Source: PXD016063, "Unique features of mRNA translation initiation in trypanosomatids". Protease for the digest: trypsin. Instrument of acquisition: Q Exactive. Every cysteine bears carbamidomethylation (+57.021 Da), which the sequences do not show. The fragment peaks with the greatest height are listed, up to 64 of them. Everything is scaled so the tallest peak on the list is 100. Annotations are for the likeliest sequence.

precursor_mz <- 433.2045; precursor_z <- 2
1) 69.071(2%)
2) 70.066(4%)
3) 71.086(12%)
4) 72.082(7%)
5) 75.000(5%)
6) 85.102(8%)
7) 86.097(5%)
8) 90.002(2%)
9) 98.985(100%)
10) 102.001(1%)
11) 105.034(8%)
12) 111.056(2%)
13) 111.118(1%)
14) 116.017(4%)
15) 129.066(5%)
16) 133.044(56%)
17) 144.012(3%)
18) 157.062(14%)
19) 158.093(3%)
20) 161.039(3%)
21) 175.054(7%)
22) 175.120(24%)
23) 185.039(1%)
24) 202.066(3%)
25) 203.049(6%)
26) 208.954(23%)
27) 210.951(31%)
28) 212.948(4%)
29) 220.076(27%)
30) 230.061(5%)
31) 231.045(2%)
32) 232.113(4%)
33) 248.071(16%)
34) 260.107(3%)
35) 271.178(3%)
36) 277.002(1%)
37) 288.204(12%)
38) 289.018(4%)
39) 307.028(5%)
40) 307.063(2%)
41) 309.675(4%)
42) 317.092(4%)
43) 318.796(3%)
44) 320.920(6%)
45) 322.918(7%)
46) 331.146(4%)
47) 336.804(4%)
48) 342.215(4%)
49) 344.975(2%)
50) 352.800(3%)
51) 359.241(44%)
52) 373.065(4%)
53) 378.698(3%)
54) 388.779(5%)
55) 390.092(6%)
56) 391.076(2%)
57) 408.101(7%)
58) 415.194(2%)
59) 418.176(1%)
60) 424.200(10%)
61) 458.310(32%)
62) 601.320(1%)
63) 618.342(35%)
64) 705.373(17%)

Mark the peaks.
- 175.12: y1
- 288.20: y2
- 359.24: y3
- 458.31: y4
- 618.34: y5
- 309.68: y5²⁺
- 705.37: y6
- 248.07: b2
- 408.10: b3
- 158.09: y1-NH3
- 271.18: y2-NH3
- 342.22: y3-NH3
- 601.32: y5-NH3
- 230.06: b2-H2O
- 390.09: b3-H2O
- 133.04: a1
- 220.08: a2
- 424.20: precursor-H2O²⁺
- 232.11: internal-CV-CO
- 260.11: internal-CV
- 331.15: internal-CVA
- 418.18: internal-SCVA
- 72.08: immonium V
- 86.10: immonium L/I

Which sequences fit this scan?
CSCVAIR (0.99)